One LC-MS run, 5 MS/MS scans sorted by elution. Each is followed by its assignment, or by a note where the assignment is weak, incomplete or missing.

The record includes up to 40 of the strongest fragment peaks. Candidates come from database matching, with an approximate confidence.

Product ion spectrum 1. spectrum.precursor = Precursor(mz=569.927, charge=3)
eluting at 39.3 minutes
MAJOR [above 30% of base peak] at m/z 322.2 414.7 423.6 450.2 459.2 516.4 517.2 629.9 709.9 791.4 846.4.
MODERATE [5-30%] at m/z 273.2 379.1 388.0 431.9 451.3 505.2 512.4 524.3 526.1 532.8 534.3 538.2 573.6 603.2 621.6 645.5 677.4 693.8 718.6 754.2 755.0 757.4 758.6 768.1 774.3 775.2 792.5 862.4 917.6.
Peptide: SQGGGD[Carbamidomethyl]DTAANNIQFR
Probability correct: 15%
Other contenders: SQGGGDD[Carbamidomethyl]TAANNIQFR (prob. 15%); something unlisted (prob. 70%)
Neutral mass: 1706.759 Da
Fragment matches for the first candidate:
273.2,b3
322.2,y2
379.1,b8-H2O++
414.7,b9-H2O++
423.6,b9++
431.9,y7++
450.2,y3
451.3,y3 iso1
459.2,b10++
516.4,b11++
573.6,b12++
629.9,b13++
677.4,y5
693.8,b14++
718.6,y13++
775.2,b8
791.4,y6
792.5,y6 iso1
846.4,b9
862.4,y7

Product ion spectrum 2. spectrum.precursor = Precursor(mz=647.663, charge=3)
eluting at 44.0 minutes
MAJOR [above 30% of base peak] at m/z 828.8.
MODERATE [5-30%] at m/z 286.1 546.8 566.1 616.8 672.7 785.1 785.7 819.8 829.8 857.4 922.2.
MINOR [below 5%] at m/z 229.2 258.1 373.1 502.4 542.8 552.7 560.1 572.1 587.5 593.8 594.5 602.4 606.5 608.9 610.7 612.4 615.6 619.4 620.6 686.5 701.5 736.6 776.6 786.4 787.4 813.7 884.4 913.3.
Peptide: VE[Carbamidomethyl]SPQGLRDDTALNNVR
Probability correct: 70%
Other contenders: something unlisted (prob. 30%)
Neutral mass: 1939.967 Da
Fragment matches:
258.1,a2
286.1,b2
373.1,b3
502.4,y4
672.7,y12++
736.6,y13++
785.1,y14++
819.8,y15-H2O++ or y15-NH3++
828.8,y15++

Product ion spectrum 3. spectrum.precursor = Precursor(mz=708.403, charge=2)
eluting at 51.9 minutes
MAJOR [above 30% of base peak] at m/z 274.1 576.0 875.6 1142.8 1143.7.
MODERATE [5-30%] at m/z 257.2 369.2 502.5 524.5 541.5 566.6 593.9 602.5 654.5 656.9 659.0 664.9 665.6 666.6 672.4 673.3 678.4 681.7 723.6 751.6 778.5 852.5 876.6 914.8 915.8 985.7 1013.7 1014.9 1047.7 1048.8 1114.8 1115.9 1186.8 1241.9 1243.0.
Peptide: VLRD[Carbamidomethyl]PIYVEVR
Probability correct: 90%
Calculated monoisotopic mass: 1414.7932 Da | Share of listed intensity explained: 77% | Neutral mass: 1414.791 Da
Fragment matches:
257.2,y2-NH3
274.1,y2
369.2,b3
502.5,y4
541.5,b4
602.5,y9++
659.0,y10++
665.6,y5
666.6,y5 iso1
723.6,a6
751.6,b6
778.5,y6
875.6,y7
876.6,y7 iso1
914.8,b7
985.7,a8
1013.7,b8
1047.7,y8
1048.8,y8 iso1
1114.8,a9
1142.8,b9
1143.7,b9 iso1
1186.8,y9-NH3
1241.9,b10
1243.0,b10 iso1

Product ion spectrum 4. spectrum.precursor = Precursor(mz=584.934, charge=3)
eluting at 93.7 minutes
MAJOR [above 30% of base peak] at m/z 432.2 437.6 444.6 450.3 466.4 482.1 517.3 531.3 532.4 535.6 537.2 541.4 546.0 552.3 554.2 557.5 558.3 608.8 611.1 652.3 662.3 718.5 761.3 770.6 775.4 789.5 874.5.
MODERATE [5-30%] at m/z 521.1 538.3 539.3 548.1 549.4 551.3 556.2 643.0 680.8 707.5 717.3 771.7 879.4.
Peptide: C[Carbamidomethyl]SDEAVLVGDGLSW[Dioxidation]GR
Probability correct: 40%
Other contenders: something unlisted (prob. 60%)
Neutral mass: 1751.780 Da
Fragment matches:
450.3,y3
466.4,b9++
537.2,y4
538.3,y4 iso1
552.3,b11++
608.8,b12++
652.3,b13++
662.3,b6
707.5,y6
761.3,b14++
775.4,b7
874.5,b8
879.4,y8

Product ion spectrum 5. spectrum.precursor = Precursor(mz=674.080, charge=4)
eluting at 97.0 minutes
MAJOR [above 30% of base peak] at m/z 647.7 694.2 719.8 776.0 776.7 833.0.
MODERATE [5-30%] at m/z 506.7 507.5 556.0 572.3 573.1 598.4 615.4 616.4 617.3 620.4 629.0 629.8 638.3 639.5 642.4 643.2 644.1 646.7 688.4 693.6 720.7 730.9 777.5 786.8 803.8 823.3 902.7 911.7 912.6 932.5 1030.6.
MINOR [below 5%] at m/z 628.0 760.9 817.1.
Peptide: no confident match
Neutral mass: 2692.291 Da

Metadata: Sample: Gallus gallus. Conditions of this sample: strain: Lohmann Tradition laying hens; material: egg vitelline membrane; time: 28 days storage; treatment: storage at 20 °C. enzyme=trypsin. Instrument | LTQ Orbitrap Velos. Fragment masses are of low resolution, good to about 0.5 m/z.